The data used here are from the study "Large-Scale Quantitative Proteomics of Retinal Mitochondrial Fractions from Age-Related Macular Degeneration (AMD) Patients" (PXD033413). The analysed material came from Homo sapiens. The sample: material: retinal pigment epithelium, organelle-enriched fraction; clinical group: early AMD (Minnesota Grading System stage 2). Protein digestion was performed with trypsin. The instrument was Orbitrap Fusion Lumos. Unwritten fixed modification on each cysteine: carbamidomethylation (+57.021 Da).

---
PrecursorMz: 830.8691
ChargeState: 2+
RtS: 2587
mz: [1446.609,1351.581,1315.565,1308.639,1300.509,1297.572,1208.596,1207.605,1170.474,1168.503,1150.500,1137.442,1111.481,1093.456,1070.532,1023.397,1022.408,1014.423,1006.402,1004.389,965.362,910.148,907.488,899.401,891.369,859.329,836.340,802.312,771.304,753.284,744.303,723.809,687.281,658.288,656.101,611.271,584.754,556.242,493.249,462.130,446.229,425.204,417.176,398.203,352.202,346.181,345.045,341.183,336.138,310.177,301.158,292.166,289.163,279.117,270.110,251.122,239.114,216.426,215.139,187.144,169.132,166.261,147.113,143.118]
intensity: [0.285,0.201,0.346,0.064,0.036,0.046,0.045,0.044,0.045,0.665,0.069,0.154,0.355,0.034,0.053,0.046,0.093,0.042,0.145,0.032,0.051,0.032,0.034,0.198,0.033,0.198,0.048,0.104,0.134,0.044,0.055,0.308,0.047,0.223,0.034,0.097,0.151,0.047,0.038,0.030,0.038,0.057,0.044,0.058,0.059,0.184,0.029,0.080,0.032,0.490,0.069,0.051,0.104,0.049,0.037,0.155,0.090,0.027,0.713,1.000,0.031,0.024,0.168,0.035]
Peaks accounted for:
* 147.11 = y1
* 187.14 = a2
* 215.14 = b2
* 251.12 = internal MF-CO
* 270.11 = internal GPD
* 279.12 = internal MF
* 292.17 = y2-H2O
* 310.18 = y2
* 336.14 = internal MFG
* 341.18 = internal PDK
* 346.18 = b3
* 398.20 = internal GPDK
* 417.18 = internal FGPD
* 425.20 = y3
* 462.13 = internal CGED
* 493.25 = b4
* 556.24 = y9++
* 584.75 = y10++
* 611.27 = y5
* 658.29 = y11++
* 687.28 = internal PDKCGE
* 723.81 = y12++
* 753.28 = y6-H2O
* 771.30 = y6
* 899.40 = y7
* 1014.42 = y8
* 1093.46 = y9-H2O
* 1111.48 = y9
* 1168.50 = y10
* 1315.57 = y11
* 1351.58 = b12
* 1446.61 = y12
Best match: TIMFGPDKCGEDYK [99%]
Modifications: only the fixed ones
Formula: C72H109N17O24S2
Calculated monoisotopic mass: 1659.7273 Da
Precursor error: -2.2 ppm
Cleavages seen: 11 of 13
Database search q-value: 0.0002
Protein match: Calnexin (CANX, P27824)
Residues: 186-199
Taxon: Homo sapiens
Neutral mass: 1659.724 Da
Termini: one end was not made by the enzyme